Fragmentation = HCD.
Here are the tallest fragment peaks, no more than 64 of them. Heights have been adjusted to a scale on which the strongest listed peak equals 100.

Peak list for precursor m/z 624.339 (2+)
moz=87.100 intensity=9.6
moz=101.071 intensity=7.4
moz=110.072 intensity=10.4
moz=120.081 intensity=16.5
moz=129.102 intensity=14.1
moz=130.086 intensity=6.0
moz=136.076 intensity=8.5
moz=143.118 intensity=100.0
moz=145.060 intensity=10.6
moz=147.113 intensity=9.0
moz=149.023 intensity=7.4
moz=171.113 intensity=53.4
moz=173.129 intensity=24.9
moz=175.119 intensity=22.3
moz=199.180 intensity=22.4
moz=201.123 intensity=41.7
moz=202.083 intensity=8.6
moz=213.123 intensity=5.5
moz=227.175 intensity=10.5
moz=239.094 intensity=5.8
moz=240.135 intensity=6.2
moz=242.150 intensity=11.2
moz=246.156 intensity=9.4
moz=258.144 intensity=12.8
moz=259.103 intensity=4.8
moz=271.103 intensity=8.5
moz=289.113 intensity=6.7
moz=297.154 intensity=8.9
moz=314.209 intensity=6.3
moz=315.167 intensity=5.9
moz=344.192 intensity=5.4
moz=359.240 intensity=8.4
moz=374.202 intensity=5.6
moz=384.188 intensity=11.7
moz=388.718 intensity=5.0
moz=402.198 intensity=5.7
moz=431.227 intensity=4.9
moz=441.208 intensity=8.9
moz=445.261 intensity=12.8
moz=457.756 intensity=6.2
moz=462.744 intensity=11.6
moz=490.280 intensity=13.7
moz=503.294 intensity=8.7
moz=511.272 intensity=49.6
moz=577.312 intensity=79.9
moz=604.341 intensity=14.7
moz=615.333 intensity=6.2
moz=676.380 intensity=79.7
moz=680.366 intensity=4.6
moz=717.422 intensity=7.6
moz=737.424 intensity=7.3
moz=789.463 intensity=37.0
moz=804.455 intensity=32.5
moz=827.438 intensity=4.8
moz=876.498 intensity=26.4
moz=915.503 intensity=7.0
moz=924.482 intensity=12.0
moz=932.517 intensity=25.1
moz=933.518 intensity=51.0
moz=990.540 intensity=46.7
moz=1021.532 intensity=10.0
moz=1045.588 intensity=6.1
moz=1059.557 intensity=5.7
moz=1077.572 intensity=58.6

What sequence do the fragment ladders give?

Precursor neutral mass is 1246.663 Da (m/z 624.339, charge state 2+).

y ladder (C-terminus first), start = water + proton (19.018):
y1 175.119: +156.101 = R
y2 246.156: +71.037 = A
y3 359.240: +113.084 = L/I
y4 490.280: +131.040 = M
y5 577.312: +87.032 = S
y6 676.380: +99.068 = V
y7 789.463: +113.083 = L/I
y8 876.498: +87.035 = S
y9 933.518: +57.020 = G
y10 990.540: +57.022 = G
y11 1077.572: +87.032 = S
Step from the last y ion to MH+: 170.10 = tentatively A + V, or G + L/I, order unknown

Start at 1.007 (a proton) and follow the b series from the N-terminus:
b2 171.113: +170.106 = tentatively A + V, or G + L/I, order unknown
b3 258.144: +87.031 = S
b4 315.167: +57.023 = G

So far the sequence reads {170.106}SGGSLVSMLAR, with masses in place of the unread parts. Each L may be isoleucine.

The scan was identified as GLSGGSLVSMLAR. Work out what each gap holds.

170.106 = GL (calculated 170.106)
Calculated mass 1246.670 Da; observed 1246.663 Da.

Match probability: 99%
Peaks accounted for:
* 143.118 = a2
* 577.312 = y5
* 676.380 = y6
* 1077.572 = y11
* 171.113 = b2
* 933.518 = y9
* 990.540 = y10
* 201.123 = int. LS
* 789.463 = y7
* 876.498 = y8
* 173.129 = int. LS-CO
* 175.119 = y1
* 490.280 = y4
* 258.144 = b3
* 145.060 = int. SG
* 246.156 = y2
* 297.154 = b4-H2O
* 441.208 = b6-H2O
* 202.083 = int. SGG
* 359.240 = y3
* 915.503 = y9-H2O
* 289.113 = int. SGGS
* 615.333 = precursor-H2O(2+)
* 240.135 = b3-H2O
* 315.167 = b4
* 1059.557 = y11-H2O